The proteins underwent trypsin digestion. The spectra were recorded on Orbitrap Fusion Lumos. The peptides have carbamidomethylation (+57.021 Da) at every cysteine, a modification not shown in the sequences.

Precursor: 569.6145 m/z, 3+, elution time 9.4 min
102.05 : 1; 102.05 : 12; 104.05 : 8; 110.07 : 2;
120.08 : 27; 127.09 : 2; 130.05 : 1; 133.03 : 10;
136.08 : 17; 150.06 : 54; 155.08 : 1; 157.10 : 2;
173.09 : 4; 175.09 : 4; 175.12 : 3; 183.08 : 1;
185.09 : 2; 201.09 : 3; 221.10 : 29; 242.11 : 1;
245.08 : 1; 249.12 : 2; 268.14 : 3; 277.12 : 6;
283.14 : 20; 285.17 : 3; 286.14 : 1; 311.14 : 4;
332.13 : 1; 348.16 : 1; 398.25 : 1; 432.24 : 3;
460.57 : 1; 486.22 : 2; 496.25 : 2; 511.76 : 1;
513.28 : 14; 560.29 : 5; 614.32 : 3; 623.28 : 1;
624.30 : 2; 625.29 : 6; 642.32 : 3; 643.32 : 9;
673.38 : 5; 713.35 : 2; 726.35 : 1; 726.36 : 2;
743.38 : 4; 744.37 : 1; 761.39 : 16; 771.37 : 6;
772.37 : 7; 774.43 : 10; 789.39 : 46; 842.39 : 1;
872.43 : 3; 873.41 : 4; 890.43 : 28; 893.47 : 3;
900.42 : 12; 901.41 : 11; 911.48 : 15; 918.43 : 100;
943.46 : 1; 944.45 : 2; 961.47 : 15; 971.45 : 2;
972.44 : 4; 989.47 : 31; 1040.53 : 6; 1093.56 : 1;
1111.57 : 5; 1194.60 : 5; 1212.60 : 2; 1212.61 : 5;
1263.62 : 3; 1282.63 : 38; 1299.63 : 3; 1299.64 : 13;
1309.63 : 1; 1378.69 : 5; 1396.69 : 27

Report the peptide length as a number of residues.
14 amino acid residues.

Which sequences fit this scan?
YFPSTAEHTLQWAR
Match confidence: secure, 99%

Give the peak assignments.
y1 175.12
y3 432.24
y4 560.29
y5 673.38
y6 774.43
y7 911.48
y8 1040.53
y9 1111.57
y10 1212.61
y11 1299.64
y12 1396.69
b2 311.14
y7-H2O 893.47
y8-H2O(2+) 511.76
y9-H2O 1093.56
y10-H2O 1194.60
y11-NH3 1282.63
y12-H2O 1378.69
a2 283.14
int(PST) 286.14
int(PSTAEH) 623.28
Imm-E 102.05
Imm-H 110.07
Imm-F 120.08
Imm-Y 136.08
Looks chimeric with: QRIDEFEAM (2+), giving y1 150.06, y2 221.10, b2 285.17, b3 398.25, b4 513.28, b5 642.32, b6 789.39, b7 918.43, b8 989.47